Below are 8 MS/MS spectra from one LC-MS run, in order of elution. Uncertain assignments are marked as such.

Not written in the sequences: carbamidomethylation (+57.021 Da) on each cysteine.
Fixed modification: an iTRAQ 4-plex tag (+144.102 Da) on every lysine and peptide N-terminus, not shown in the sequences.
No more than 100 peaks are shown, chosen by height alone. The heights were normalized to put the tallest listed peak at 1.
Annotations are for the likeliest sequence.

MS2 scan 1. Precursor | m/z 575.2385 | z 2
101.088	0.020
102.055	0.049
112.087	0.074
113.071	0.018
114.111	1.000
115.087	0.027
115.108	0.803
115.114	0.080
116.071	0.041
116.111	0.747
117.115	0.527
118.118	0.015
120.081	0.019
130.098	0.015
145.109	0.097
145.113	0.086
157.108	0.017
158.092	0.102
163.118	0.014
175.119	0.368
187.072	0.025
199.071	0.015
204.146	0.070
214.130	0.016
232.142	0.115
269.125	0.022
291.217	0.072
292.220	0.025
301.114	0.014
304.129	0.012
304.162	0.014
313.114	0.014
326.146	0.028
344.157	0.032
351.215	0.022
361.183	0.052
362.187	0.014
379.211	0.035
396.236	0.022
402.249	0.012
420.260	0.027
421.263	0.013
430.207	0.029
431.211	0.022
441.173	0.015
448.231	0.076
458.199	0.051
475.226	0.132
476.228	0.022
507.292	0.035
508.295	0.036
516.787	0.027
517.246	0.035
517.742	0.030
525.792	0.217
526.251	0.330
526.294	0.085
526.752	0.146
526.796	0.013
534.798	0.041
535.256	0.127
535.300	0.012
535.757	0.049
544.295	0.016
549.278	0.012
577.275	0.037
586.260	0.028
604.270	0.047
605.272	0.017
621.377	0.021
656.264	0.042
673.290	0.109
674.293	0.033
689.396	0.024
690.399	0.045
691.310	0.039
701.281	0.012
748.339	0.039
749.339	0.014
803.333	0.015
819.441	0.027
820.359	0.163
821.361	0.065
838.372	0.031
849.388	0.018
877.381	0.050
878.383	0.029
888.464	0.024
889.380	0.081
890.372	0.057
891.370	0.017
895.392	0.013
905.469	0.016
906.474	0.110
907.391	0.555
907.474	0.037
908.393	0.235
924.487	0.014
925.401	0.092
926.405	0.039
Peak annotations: y1 at 175.119, y2 at 304.162, y3 at 361.183, y4 at 475.226, y5 at 604.270, b1 at 232.142, b2 at 379.211, y1-H2O at 157.108, y1-NH3 at 158.092, y3-NH3 at 344.157, y4-NH3 at 458.199, y5-H2O at 586.260, y6-H3PO4 at 673.290, y7-H3PO4 at 820.359, b3-H3PO4 at 448.231, b4-H3PO4 at 577.275, b6-H3PO4 at 748.339, b7-H3PO4 at 877.381, a1 at 204.146, a2 at 351.215, p-H3PO4++ at 526.251, GE internal at 187.072, ENG internal at 301.114, imm(E) at 102.055, imm(R-NH3) at 112.087, imm(F) at 120.081, cleaved tag at 145.109, reporter at 114.111, reporter at 115.108, reporter at 115.114, reporter at 116.111, reporter at 117.115, reporter iso1 at 118.118, y3 iso1 at 362.187, y4 iso1 at 476.228, p-H3PO4++ iso1 at 526.752, y5 iso1 at 605.272, y6-H3PO4 iso1 at 674.293, b6-H3PO4 iso1 at 749.339, y7-H3PO4 iso1 at 821.361, b7-H3PO4 iso1 at 878.383
Best candidate: SFS(ph)ENGER (99%)
Explained intensity: 66%
Organism: Mus musculus

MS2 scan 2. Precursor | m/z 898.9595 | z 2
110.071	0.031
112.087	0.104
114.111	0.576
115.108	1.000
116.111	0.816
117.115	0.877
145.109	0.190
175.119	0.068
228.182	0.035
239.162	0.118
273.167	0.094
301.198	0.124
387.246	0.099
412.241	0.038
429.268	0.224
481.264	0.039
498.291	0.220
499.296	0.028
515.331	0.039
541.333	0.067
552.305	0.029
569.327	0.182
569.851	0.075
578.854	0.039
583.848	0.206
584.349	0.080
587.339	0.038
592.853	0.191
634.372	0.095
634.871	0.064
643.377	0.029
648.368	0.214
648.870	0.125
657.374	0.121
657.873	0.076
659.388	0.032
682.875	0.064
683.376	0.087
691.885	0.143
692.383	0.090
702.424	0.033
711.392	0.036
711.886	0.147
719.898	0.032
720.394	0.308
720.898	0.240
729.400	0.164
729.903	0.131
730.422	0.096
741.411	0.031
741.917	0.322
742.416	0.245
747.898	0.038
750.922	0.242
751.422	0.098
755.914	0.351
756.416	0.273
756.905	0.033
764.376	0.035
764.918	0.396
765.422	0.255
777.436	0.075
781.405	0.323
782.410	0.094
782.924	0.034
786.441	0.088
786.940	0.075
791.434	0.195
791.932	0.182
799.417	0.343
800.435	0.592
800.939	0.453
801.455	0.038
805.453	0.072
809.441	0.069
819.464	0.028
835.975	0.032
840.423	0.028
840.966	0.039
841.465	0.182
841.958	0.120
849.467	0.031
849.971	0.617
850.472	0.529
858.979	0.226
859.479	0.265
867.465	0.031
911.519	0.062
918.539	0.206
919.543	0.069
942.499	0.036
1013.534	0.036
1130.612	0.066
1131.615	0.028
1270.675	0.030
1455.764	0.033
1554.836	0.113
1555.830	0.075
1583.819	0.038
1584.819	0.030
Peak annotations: y7 at 805.453, y8 at 918.539, y10 at 1130.612, b1 at 273.167, b2 at 429.268, b13++ at 840.423, y12-H3PO4 at 1270.675, b2-NH3 at 412.241, b3-H3PO4 at 498.291, b4-H3PO4 at 569.327, b6-H3PO4 at 781.405, b8-H3PO4++ at 583.848, b9-H3PO4++ at 648.368, b10-H3PO4++ at 691.885, b11-H3PO4++ at 720.394, b12-H3PO4++ at 755.914, b13-H3PO4++ at 791.434, p-H3PO4++ at 849.971, LKE internal at 515.331, imm(R-NH3) at 112.087, cleaved tag at 145.109, reporter at 114.111, reporter at 115.108, reporter at 116.111, reporter at 117.115, b3-H3PO4 iso1 at 499.296, b8-H3PO4++ iso1 at 584.349, b9-H3PO4++ iso1 at 648.870, b10-H3PO4++ iso1 at 692.383, b11-H3PO4++ iso1 at 720.898, b12-H3PO4++ iso1 at 756.416, b6-H3PO4 iso1 at 782.410, b13-H3PO4++ iso1 at 791.932, p-H3PO4++ iso1 at 850.472, y8 iso1 at 919.543, y10 iso1 at 1131.615
Best candidate: QRS(ph)APDLKESGAAV (98%)
Explained intensity: 56%
Organism: Mus musculus

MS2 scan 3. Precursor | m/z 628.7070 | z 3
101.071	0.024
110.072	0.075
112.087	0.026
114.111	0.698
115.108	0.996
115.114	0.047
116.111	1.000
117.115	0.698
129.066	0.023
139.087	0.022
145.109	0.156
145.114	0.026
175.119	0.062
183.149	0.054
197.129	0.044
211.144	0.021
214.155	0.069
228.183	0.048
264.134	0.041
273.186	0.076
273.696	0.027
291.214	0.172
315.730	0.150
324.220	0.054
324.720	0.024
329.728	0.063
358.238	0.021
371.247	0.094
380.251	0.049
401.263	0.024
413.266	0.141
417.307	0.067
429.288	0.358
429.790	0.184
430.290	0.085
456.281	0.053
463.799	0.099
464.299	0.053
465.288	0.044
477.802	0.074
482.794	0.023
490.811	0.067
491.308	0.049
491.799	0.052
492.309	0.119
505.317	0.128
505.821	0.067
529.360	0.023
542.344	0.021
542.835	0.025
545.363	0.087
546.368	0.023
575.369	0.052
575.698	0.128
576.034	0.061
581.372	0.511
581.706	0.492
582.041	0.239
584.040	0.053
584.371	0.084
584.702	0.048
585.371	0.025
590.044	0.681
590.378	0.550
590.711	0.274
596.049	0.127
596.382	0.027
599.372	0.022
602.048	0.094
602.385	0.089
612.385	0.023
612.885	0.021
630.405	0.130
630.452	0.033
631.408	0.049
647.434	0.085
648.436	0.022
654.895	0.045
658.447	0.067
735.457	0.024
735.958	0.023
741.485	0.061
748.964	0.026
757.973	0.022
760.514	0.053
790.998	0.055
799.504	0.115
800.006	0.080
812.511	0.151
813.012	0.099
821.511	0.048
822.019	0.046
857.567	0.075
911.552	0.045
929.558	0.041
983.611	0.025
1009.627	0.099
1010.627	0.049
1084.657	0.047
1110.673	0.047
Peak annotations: y1 at 291.214, y3++ at 273.696, y4 at 647.434, y4++ at 324.220, y5 at 760.514, y6 at 857.567, y6++ at 429.288, b1 at 417.307, b2 at 545.363, b2++ at 273.186, b3 at 658.447, b3++ at 329.728, b4++ at 380.251, y3-NH3 at 529.360, y4-NH3 at 630.405, y7-H3PO4++ at 463.799, b4-H2O at 741.485, b4-H2O++ at 371.247, b6-H3PO4 at 929.558, b6-H3PO4++ at 465.288, a3 at 630.452, p-H3PO4+++ at 596.049, imm(Q) at 101.071, imm(R-NH3) at 112.087, cleaved tag at 145.109, reporter at 114.111, reporter at 115.108, reporter at 115.114, reporter at 116.111, reporter at 117.115, y4++ iso1 at 324.720, y6++ iso1 at 429.790, y6++ iso2 at 430.290, y7-H3PO4++ iso1 at 464.299, b2 iso1 at 546.368, p-H3PO4+++ iso1 at 596.382, y4-NH3 iso1 at 631.408, y4 iso1 at 648.436
Best candidate: KQITTS(ph)PITVRK (98%)
Explained intensity: 50%
Organism: Mus musculus

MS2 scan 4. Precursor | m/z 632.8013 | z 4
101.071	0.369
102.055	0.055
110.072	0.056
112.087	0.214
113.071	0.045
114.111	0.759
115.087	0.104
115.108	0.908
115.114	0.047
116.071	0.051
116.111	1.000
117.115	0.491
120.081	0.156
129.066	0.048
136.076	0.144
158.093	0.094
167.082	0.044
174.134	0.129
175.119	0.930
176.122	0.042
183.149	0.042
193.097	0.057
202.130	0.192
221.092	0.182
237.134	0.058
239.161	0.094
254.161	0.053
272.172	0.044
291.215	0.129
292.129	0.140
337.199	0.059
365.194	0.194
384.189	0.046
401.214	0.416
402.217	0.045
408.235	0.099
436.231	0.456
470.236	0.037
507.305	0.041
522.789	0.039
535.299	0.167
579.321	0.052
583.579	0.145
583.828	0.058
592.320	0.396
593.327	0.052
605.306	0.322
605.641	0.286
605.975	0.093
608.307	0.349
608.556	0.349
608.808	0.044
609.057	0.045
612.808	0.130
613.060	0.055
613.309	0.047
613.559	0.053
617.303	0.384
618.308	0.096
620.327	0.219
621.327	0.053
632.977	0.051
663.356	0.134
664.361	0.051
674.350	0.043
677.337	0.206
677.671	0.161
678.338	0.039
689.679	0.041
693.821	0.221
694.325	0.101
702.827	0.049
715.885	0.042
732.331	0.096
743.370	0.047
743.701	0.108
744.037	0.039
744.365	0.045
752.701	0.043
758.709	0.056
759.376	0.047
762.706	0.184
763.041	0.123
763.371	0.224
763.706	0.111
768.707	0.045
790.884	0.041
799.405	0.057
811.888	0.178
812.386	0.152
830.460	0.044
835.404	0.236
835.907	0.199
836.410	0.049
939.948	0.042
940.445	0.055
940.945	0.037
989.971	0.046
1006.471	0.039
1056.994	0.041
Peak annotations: y1 at 175.119, y3 at 401.214, b1 at 202.130, b2 at 365.194, b3 at 436.231, b4 at 535.299, b5 at 592.320, b6 at 663.356, b9++ at 522.789, b16+++ at 605.306, y1-NH3 at 158.093, y3-NH3 at 384.189, y4-H3PO4 at 470.236, y5-H3PO4 at 617.303, y6-H3PO4 at 732.331, y12-H3PO4++ at 693.821, a1 at 174.134, a2 at 337.199, a3 at 408.235, a4 at 507.305, p-H3PO4++++ at 608.307, GA internal at 129.066, PR internal at 254.161, imm(Q) at 101.071, imm(E) at 102.055, imm(R-NH3) at 112.087, imm(F) at 120.081, imm(Y) at 136.076, reporter at 114.111, reporter at 115.108, reporter at 115.114, reporter at 116.111, reporter at 117.115, y1 iso1 at 176.122, y3 iso1 at 402.217, b5 iso1 at 593.327, b16+++ iso1 at 605.641, b16+++ iso2 at 605.975, p-H3PO4++++ iso1 at 608.556, p-H3PO4++++ iso2 at 608.808, p-H3PO4++++ iso3 at 609.057, y5-H3PO4 iso1 at 618.308, b6 iso1 at 664.361, y12-H3PO4++ iso1 at 694.325
Best candidate: GYAVGAQPRPSANREDFS(ph)PER (99%)
Explained intensity: 68%
Organism: Mus musculus

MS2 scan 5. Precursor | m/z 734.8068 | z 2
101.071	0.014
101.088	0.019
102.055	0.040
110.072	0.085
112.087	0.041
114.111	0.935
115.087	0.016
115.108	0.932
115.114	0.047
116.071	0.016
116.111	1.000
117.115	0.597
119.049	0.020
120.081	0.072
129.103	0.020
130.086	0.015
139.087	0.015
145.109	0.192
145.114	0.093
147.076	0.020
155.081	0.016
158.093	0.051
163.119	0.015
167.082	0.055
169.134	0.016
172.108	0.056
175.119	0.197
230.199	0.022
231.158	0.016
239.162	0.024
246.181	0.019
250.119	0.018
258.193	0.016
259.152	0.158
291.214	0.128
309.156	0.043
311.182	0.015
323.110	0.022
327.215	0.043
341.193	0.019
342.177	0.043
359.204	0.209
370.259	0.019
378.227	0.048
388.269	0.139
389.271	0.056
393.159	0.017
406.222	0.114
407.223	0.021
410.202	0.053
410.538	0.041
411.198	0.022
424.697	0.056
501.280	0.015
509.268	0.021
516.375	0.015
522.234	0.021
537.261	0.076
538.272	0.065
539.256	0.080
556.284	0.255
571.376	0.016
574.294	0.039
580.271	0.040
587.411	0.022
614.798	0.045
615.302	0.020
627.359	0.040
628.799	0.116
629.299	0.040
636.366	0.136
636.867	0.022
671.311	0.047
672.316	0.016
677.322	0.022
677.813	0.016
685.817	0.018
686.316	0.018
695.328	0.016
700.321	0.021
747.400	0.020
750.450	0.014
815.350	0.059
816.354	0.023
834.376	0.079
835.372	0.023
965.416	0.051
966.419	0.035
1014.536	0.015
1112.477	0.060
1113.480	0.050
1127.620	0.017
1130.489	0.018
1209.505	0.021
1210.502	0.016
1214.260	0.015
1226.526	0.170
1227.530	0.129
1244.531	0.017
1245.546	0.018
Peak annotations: y1 at 175.119, y3 at 359.204, b1 at 259.152, b2 at 406.222, b3 at 537.261, b4 at 700.321, b5 at 815.350, y1-NH3 at 158.093, y3-H2O at 341.193, y3-NH3 at 342.177, y5-H3PO4 at 556.284, y6-H3PO4 at 671.311, y7-H3PO4 at 834.376, y8-H3PO4 at 965.416, y9-H3PO4 at 1112.477, a1 at 231.158, a2 at 378.227, a3 at 509.268, p-H3PO4++ at 685.817, imm(Q) at 101.071, imm(R-NH3) at 112.087, imm(F) at 120.081, cleaved tag at 145.109, reporter at 114.111, reporter at 115.108, reporter at 115.114, reporter at 116.111, reporter at 117.115, b2 iso1 at 407.223, y6-H3PO4 iso1 at 672.316, p-H3PO4++ iso1 at 686.316, b5 iso1 at 816.354, y7-H3PO4 iso1 at 835.372, y8-H3PO4 iso1 at 966.419, y9-H3PO4 iso1 at 1113.480
Best candidate: NFMYDQS(ph)PSR (99%)
Explained intensity: 69%
Organism: Mus musculus

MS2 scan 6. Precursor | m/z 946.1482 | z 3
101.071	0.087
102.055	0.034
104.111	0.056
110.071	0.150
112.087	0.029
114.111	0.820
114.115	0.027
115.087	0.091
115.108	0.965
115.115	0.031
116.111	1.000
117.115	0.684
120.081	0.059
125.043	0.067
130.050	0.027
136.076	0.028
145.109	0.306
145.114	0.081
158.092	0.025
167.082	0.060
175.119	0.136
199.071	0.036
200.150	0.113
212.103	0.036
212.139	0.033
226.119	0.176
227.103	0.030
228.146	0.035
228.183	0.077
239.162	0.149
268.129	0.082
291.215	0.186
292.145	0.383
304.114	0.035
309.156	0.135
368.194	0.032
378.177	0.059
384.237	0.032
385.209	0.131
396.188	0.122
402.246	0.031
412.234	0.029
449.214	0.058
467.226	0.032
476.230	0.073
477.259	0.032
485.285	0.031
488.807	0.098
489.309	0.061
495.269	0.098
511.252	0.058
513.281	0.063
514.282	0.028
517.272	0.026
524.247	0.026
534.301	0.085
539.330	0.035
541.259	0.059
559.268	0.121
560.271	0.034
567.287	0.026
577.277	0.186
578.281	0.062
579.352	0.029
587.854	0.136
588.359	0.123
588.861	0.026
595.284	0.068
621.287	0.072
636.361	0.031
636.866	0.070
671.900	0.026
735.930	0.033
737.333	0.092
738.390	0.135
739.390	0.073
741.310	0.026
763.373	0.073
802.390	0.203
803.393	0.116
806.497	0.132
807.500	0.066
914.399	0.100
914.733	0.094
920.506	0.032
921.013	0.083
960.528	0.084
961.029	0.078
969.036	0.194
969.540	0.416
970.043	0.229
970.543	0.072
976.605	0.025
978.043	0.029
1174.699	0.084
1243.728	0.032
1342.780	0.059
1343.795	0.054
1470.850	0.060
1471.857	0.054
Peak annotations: y1 at 291.215, y3 at 534.301, y4 at 806.497, y6 at 976.605, y6++ at 488.807, y7++ at 539.330, y8 at 1174.699, y8++ at 587.854, b1 at 292.145, b3 at 476.230, b4 at 577.277, b6 at 802.390, y2-H2O at 402.246, y3-NH3 at 517.272, y9-H3PO4 at 1243.728, y10-H3PO4++ at 671.900, y12-H3PO4 at 1470.850, y12-H3PO4++ at 735.930, y16-H3PO4++ at 920.506, y17-H3PO4++ at 969.036, b3-CH4SO at 412.234, b4-CH4SO at 513.281, b4-H2O at 559.268, b6-CH4SO at 738.390, PPN internal at 309.156, PPNS internal at 396.188, PPNSA internal at 467.226, PSTPQ internal at 511.252, PPNSAG internal at 524.247, imm(Q) at 101.071, imm(E) at 102.055, cleaved tag at 145.109, reporter at 114.111, reporter at 114.115, reporter at 115.108, reporter at 115.115, reporter at 116.111, reporter at 117.115, y6++ iso1 at 489.309, b4-CH4SO iso1 at 514.282, b4-H2O iso1 at 560.271, b4 iso1 at 578.281, y8++ iso1 at 588.359, y8++ iso2 at 588.861, b6-CH4SO iso1 at 739.390, b6 iso1 at 803.393, y4 iso1 at 807.500, y17-H3PO4++ iso1 at 969.540, y17-H3PO4++ iso2 at 970.043, y17-H3PO4++ iso3 at 970.543, y12-H3PO4 iso1 at 1471.857
Best candidate: M(ox)PSTPQPPNSAGAVS(ph)PTGIKNEK (99%)
Explained intensity: 72%
Organism: Mus musculus

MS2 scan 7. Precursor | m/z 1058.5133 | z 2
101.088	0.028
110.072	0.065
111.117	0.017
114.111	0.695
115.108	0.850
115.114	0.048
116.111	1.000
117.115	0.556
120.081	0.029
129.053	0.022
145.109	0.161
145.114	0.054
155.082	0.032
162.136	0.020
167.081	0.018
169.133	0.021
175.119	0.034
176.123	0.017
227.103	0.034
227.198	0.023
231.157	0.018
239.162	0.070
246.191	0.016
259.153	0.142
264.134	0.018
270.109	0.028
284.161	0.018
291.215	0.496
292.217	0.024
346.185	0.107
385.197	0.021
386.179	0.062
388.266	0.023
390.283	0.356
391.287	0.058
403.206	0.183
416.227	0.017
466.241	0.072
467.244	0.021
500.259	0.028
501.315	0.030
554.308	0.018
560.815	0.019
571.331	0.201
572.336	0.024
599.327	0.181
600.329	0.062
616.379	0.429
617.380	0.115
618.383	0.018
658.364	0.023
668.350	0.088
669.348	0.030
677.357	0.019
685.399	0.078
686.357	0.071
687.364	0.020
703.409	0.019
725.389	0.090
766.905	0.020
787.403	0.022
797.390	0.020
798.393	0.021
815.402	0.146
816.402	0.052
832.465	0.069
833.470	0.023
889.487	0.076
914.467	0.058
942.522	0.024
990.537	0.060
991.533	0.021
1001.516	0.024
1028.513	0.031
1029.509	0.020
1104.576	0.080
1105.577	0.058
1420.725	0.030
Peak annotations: y1 at 291.215, y2 at 390.283, y4 at 616.379, b1 at 259.153, b2 at 346.185, b3 at 403.206, b4 at 500.259, b5 at 599.327, b6 at 686.357, b7 at 815.402, b8 at 914.467, b9 at 1028.513, y3-H2O at 501.315, y5-H3PO4 at 685.399, y6-H3PO4 at 832.465, y7-H3PO4 at 889.487, y8-H3PO4 at 990.537, y9-H3PO4 at 1104.576, b3-H2O at 385.197, b3-NH3 at 386.179, b6-H2O at 668.350, b7-H2O at 797.390, a1 at 231.157, a5 at 571.331, a6 at 658.364, a7 at 787.403, GP internal at 155.082, PE internal at 227.103, PVS internal at 284.161, imm(F) at 120.081, cleaved tag at 145.109, reporter at 114.111, reporter at 115.108, reporter at 115.114, reporter at 116.111, reporter at 117.115, y1 iso1 at 292.217, y2 iso1 at 391.287, a5 iso1 at 572.336, b5 iso1 at 600.329, y4 iso1 at 617.380, y4 iso2 at 618.383, b6-H2O iso1 at 669.348, b6 iso1 at 687.364, b7 iso1 at 816.402, y6-H3PO4 iso1 at 833.470, y8-H3PO4 iso1 at 991.533, b9 iso1 at 1029.509, y9-H3PO4 iso1 at 1105.577
Best candidate: NSGPVSEVNTGFS(ph)PEVK (99%)
Explained intensity: 89%
Organism: Mus musculus

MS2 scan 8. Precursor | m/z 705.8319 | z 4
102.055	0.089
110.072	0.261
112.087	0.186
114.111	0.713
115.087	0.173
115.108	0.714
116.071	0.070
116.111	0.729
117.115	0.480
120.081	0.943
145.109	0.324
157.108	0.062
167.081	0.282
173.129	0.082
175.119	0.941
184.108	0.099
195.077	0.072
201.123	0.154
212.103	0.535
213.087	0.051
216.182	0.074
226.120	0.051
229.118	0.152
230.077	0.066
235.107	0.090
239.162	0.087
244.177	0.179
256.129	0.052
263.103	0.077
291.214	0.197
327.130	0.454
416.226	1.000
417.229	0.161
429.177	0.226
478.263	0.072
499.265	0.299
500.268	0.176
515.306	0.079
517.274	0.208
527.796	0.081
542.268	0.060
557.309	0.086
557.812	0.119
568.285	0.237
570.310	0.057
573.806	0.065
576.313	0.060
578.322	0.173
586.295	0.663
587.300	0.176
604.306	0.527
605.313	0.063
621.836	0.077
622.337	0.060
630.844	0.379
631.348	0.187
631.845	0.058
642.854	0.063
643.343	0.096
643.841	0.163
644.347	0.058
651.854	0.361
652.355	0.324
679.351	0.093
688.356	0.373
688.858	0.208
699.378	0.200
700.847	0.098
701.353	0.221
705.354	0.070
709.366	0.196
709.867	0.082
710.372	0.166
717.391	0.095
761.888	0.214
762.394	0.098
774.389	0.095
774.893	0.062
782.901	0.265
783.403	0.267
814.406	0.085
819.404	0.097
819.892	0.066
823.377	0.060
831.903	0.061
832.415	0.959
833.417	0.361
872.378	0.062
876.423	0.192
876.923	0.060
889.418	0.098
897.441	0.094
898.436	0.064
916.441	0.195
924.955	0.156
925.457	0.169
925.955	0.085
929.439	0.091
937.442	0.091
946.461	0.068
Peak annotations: y1 at 175.119, y4 at 515.306, y12++ at 700.847, y14++ at 831.903, b1 at 244.177, b3 at 416.226, b4 at 517.274, b5 at 604.306, b6 at 717.391, b7 at 832.415, y1-H2O at 157.108, y9-H3PO4++ at 478.263, y10-H3PO4++ at 527.796, y11-H3PO4++ at 578.322, y12-H3PO4++ at 651.854, y13-H3PO4++ at 709.366, y14-H3PO4++ at 782.901, y14-NH3++ at 823.377, y16-H3PO4++ at 897.441, b4-H2O at 499.265, b5-H2O at 586.295, b6-H2O at 699.378, b7-H2O at 814.406, a1 at 216.182, a5 at 576.313, SL-CO internal at 173.129, PN-CO internal at 184.108, SL internal at 201.123, PN internal at 212.103, DP internal at 213.087, LD internal at 229.118, ND internal at 230.077, DF-CO internal at 235.107, DF internal at 263.103, DPN internal at 327.130, imm(R-NH3) at 112.087, imm(F) at 120.081, cleaved tag at 145.109, reporter at 114.111, reporter at 115.108, reporter at 116.111, reporter at 117.115, b3 iso1 at 417.229, b4-H2O iso1 at 500.268, b5-H2O iso1 at 587.300, b5 iso1 at 605.313, y12-H3PO4++ iso1 at 652.355, y13-H3PO4++ iso1 at 709.867, y14-H3PO4++ iso1 at 783.403, b7 iso1 at 833.417
Best candidate: VGDTSLDPNDFDFTVTGRGS(ph)PSRR (60%) or VGDTSLDPNDFDFTVT(ph)GRGSPSRR (25%) or VGDTSLDPNDFDFTVTGRGSPS(ph)RR (10%)
Organism: Mus musculus

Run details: The sample comes from Mus musculus. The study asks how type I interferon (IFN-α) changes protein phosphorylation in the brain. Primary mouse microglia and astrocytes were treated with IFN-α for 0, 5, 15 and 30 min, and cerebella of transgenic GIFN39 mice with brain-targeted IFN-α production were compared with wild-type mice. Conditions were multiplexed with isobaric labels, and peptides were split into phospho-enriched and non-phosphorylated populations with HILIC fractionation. The sample: material: primary astrocytes; extract: singly phosphorylated peptides; fraction: 2. The peptides result from digestion with trypsin. The mass spectrometer was Q Exactive.